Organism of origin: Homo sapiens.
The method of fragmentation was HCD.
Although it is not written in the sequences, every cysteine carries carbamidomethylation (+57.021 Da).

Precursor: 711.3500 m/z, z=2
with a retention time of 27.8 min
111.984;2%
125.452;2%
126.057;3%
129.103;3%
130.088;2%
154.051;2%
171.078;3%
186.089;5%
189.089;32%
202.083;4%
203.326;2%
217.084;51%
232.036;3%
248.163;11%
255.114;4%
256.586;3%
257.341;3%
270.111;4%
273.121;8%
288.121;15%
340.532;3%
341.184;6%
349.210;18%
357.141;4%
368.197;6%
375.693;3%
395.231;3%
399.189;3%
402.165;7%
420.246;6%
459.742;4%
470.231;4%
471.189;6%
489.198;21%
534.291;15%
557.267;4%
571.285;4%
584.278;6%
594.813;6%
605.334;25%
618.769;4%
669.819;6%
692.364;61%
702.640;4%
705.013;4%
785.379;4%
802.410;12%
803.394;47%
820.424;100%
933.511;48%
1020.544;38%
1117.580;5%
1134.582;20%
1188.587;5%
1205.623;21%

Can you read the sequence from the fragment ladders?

Precursor: m/z 711.3500; charge: 2+; neutral mass: 1420.685 Da.

y series, C-terminal end first, starting from the mass of water plus a proton (19.018):
y2 248.163: +229.145 = a gap consistent with K + T
y3 349.210: +101.047 = T
y4 420.246: +71.036 = A
y5 534.291: +114.045 = N
y6 605.334: +71.043 = A
y7 692.364: +87.030 = S
y8 820.424: +128.060 = Q
y9 933.511: +113.087 = L/I
y10 1020.544: +87.033 = S
y11 1134.582: +114.038 = N
y12 1205.623: +71.041 = A
MH+ - last y ion: 216.07 = a gap consistent with D + T, or E + S

b-ion ladder, read starting at the N-terminus, from a single proton (1.007):
b2 217.084: +216.077 = a gap consistent with D + T, or E + S
b3 288.121: +71.037 = A
b4 402.165: +114.044 = N
b5 489.198: +87.033 = S

Partial sequence: <216.077>ANSLQSANAT<229.145>. L stands for leucine or isoleucine, which have the same mass.

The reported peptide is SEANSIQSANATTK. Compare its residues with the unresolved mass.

Gap 216.077 -> SE (216.075)
Gap 229.145 -> TK (229.143)
Its calculated mass is 1420.679 Da, and the precursor gives 1420.685.

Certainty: high
Fragment assignments: {"248.163": "y_2", "349.210": "y_3", "420.246": "y_4", "534.291": "y_5", "605.334": "y_6", "692.364": "y_7", "820.424": "y_8", "933.511": "y_9", "1020.544": "y_10", "1134.582": "y_11", "1205.623": "y_12", "217.084": "b_2", "288.121": "b_3", "402.165": "b_4", "489.198": "b_5", "129.103": "y_1-18", "130.088": "y_1-17", "802.410": "y_8-18", "803.394": "y_8-17", "1188.587": "y_12-17", "270.111": "b_3-18", "471.189": "b_5-18", "584.278": "b_6-18", "189.089": "a_2", "186.089": "internal AN", "202.083": "internal NS", "273.121": "internal ANS"}